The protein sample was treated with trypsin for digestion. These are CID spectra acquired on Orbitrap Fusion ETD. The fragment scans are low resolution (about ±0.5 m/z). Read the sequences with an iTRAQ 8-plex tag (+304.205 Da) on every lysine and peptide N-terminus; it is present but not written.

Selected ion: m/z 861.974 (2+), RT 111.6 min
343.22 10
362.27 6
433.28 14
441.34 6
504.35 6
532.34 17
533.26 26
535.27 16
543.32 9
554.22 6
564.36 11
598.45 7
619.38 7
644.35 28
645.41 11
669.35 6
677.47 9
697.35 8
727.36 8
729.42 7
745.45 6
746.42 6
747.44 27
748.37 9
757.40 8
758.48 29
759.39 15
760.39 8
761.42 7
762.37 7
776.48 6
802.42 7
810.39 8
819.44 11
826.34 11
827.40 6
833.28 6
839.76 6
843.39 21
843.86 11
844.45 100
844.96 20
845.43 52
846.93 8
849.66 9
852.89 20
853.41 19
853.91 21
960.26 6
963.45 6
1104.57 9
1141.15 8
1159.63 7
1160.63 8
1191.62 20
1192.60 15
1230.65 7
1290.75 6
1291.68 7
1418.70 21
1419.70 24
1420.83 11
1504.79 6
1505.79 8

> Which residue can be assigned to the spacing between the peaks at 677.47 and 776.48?
Gap of 99.01 observed, consistent with residue mass 99.07 for valine (V).

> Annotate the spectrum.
{"758.48": "y7-18", "852.89": "precursor-18^2+", "1191.62": "y11", "532.34": "b3", "1192.60": "y11 isotope", "433.28": "b2", "564.36": "y5", "819.44": "b6", "677.47": "y6", "1104.57": "y10", "619.38": "b4", "1230.65": "b10", "1159.63": "b9", "802.42": "b6-17", "776.48": "y7", "362.27": "b1", "1290.75": "y12", "504.35": "a3"}

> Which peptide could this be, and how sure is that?
GAVSAEQVIAGFNR
Assignment confidence: near certain, 99%

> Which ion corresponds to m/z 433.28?
m/z 433.28 is labelled b2, which refers to the first 2 residues (GA), charge 1+.